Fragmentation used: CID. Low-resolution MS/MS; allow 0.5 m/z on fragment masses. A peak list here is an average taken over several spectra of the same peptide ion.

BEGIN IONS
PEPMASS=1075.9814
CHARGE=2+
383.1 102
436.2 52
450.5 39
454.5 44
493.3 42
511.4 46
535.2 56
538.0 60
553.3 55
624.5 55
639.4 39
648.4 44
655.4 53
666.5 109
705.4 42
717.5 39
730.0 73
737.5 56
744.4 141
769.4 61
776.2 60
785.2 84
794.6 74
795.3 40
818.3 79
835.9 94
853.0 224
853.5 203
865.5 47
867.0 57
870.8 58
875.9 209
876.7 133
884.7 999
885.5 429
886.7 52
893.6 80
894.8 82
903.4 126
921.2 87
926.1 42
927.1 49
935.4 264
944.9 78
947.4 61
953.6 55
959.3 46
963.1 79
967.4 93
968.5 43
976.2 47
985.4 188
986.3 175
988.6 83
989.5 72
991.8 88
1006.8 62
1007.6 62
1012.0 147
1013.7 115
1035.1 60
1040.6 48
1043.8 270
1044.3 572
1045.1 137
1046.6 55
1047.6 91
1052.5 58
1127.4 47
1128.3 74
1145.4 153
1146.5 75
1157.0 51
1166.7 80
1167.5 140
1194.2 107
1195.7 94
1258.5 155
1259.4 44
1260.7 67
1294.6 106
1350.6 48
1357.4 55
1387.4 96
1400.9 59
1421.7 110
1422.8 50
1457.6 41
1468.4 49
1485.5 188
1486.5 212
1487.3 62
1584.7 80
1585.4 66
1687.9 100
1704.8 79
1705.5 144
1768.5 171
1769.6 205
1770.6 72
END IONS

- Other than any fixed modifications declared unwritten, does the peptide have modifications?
  Yes. Present: carbamidomethylation on C12, oxidation on M14 and oxidation on M16.

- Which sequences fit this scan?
  IGPDPSVGAVLC(cam)GM(ox)DM(ox)HVTY
Estimated probability: 0.98

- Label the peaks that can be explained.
  y8 at 985.4, y9 at 1145.4, y10 at 1258.5, y11 at 1357.4, y14 at 1584.7, y16 at 1768.5, y16++ at 884.7, b4 at 383.1, b12 at 1166.7, b17 at 1769.6, y8-H2O at 967.4, y9-H2O at 1127.4, y16-H2O++ at 875.9, b8-H2O at 705.4, b9-H2O at 776.2, a15 at 1457.6, y13 or b15 at 1485.5, y8-H2O 13C at 968.5, y9 13C at 1146.5, y10 13C at 1259.4, b17 13C at 1770.6